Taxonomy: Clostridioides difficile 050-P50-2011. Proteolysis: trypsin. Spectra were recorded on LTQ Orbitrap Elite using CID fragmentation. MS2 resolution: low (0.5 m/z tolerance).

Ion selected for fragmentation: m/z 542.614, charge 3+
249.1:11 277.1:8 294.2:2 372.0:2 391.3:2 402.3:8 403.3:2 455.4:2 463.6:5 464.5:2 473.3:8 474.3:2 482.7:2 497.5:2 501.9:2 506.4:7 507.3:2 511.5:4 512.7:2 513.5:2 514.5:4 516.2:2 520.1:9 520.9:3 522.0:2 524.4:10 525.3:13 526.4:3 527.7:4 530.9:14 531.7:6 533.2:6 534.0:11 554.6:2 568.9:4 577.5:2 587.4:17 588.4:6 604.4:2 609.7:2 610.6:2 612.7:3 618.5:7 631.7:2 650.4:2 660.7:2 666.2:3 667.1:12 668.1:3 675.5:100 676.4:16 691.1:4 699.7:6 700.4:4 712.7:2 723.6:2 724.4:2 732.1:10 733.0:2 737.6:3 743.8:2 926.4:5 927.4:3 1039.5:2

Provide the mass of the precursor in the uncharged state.
Using (m/z − 1.00728) × 3, the mass is 1624.820 Da.

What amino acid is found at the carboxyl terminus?
Arginine (R)

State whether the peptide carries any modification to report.
No reportable modification.

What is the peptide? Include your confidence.
YLNEKYDINANIR
Assignment confidence: 99%

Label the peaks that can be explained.
- y11²⁺, 675.5
- y5, 587.4
- a2, 249.1
- y12²⁺, 732.1
- b8²⁺ or b4, 520.1
- b2, 277.1
- y3, 402.3
- y4, 473.3
- y10²⁺, 618.5
- y5 isotope, 588.4
- b7, 926.4
- b7 isotope, 927.4
- b9²⁺, 577.5
- b8, 1039.5
- y3 isotope, 403.3
- y5²⁺, 294.2
- y4 isotope, 474.3